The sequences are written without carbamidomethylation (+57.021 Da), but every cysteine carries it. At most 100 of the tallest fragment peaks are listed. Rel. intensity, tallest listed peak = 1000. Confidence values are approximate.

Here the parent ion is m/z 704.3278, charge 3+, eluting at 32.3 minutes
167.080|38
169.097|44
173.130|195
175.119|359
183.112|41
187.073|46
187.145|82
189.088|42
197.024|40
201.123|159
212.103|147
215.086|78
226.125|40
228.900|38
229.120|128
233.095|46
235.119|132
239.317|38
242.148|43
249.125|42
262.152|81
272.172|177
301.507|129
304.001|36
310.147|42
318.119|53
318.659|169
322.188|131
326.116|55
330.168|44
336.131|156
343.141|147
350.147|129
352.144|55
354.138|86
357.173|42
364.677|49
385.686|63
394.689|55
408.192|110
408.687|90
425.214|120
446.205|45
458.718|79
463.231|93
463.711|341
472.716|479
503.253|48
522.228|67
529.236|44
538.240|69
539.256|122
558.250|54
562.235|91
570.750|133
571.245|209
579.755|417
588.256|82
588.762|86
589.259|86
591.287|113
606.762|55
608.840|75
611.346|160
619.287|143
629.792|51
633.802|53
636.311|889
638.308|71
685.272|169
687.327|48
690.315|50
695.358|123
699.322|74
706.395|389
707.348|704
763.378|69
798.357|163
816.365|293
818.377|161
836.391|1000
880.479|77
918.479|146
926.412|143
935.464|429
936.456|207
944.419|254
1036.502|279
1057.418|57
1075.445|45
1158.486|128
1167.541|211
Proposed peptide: ESHPHDIQMTVEAPNYSR
Probability: 99%
Calculated monoisotopic mass: 2109.9538 Da
Precursor error: +3.7 ppm
Share of listed intensity explained: 74%
Bond coverage: 14 of 17
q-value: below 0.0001
From protein: Inosine-5'-monophosphate dehydrogenase (guaB, A0ABY6IA49)
Neutral mass: 2109.962 Da
Order not fixed by the main ion series: E1-H3, P4-H5
Fragment matches:
- internal AP, 169.097
- internal TV-28, 173.130
- y1, 175.119
- internal TV-18, 183.112
- a2, 189.088
- internal TV, 201.123
- internal PN, 212.103
- internal MT-18, 215.086
- internal DI, 229.120
- internal MT, 233.095
- internal HP, 235.119
- internal IQ, 242.148
- y2, 262.152
- y5-17^2+, 310.147
- y5^2+, 318.659
- internal TVE, 330.168
- b3-18, 336.131
- b6-18^2+, 343.141
- internal PHD, 350.147
- b6^2+, 352.144
- b3, 354.138
- y3-17, 408.192
- b7^2+, 408.687
- y3, 425.214
- internal APNY, 446.205
- internal PHDI, 463.231
- b8-18^2+, 463.711
- b8^2+, 472.716
- y4-17, 522.228
- b9-18^2+, 529.236
- b9^2+, 538.240
- y4, 539.256
- b10-18^2+, 579.755
- b5, 588.256
- b10^2+, 588.762
- b10^2+ isotope, 589.259
- internal PHDIQ, 591.287
- y5-17, 619.287
- b11-17^2+, 629.792
- y5, 636.311
- b6-18, 685.272
- y6-17, 690.315
- y6, 707.348
- b7-18, 798.357
- b7, 816.365
- y7-18, 818.377
- y7, 836.391
- b8-18, 926.412
- y8, 935.464
- b8, 944.419
- y9, 1036.502
- b9, 1075.445
- b10-18, 1158.486
- y10, 1167.541

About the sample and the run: Source species: Streptomyces peucetius subsp. caesius. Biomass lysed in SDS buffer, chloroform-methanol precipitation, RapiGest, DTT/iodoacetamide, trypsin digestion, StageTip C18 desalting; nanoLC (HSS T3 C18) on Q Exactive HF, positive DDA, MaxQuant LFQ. The digest was prepared with trypsin. Data were collected with HCD fragmentation on Q Exactive HF.